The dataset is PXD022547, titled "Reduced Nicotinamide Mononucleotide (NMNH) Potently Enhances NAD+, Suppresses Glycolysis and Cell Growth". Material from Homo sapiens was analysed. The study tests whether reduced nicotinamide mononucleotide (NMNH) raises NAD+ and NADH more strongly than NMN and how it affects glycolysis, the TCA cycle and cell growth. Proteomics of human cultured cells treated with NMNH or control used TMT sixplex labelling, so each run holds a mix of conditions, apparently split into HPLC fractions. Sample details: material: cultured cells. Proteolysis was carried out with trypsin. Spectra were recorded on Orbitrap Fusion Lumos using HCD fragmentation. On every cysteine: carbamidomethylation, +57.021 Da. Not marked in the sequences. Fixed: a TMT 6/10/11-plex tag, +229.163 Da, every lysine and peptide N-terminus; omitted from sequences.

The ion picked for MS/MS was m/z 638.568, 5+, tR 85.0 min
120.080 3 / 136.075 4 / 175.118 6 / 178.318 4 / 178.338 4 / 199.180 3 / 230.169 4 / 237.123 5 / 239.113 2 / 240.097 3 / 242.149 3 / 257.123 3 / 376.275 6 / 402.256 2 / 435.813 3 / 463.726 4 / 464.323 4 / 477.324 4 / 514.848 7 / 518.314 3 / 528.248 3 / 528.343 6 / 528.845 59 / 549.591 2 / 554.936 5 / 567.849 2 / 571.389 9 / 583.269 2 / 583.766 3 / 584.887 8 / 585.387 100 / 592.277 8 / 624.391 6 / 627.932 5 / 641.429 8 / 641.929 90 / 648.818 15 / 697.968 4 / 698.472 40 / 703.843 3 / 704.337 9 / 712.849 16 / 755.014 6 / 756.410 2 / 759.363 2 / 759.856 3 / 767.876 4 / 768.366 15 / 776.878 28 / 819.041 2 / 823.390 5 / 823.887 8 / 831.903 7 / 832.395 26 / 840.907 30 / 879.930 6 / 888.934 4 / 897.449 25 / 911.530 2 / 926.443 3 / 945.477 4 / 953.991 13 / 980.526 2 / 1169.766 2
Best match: KGLLGELILLQQQIQEHEEEARR [0.99]
Formula: C134[13C]8H240N38[15N]2O42; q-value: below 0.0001; Observed mass: 3187.804 Da; Order taken from the database: K1-L4, H17-E20, A21-R22
Annotation: 175.118 y(1) | 230.169 intact tag | 242.149 internal-LQ | 257.123 internal-QQ | 402.256 y(3) | 435.813 b(4)²⁺ | 463.726 y(7)²⁺ | 464.323 b(5)²⁺ | 528.248 y(8)²⁺ | 528.845 b(6)²⁺ | 583.269 y(9)-H2O²⁺ | 583.766 y(9)-NH3²⁺ | 585.387 b(7)²⁺ | 592.277 y(9)²⁺ | 641.929 b(8)²⁺ | 648.818 y(10)²⁺ | 698.472 b(9)²⁺ | 703.843 y(11)-H2O²⁺ | 704.337 y(11)-NH3²⁺ | 712.849 y(11)²⁺ | 755.014 b(10)²⁺ | 767.876 y(12)-H2O²⁺ | 768.366 y(12)-NH3²⁺ | 776.878 y(12)²⁺ | 819.041 b(11)²⁺ | 831.903 y(13)-H2O²⁺ | 832.395 y(13)-NH3²⁺ | 840.907 y(13)²⁺ | 888.934 y(14)-NH3²⁺ | 897.449 y(14)²⁺ | 926.443 y(7) | 945.477 y(15)-NH3²⁺ | 953.991 y(15)²⁺ | 1169.766 b(7)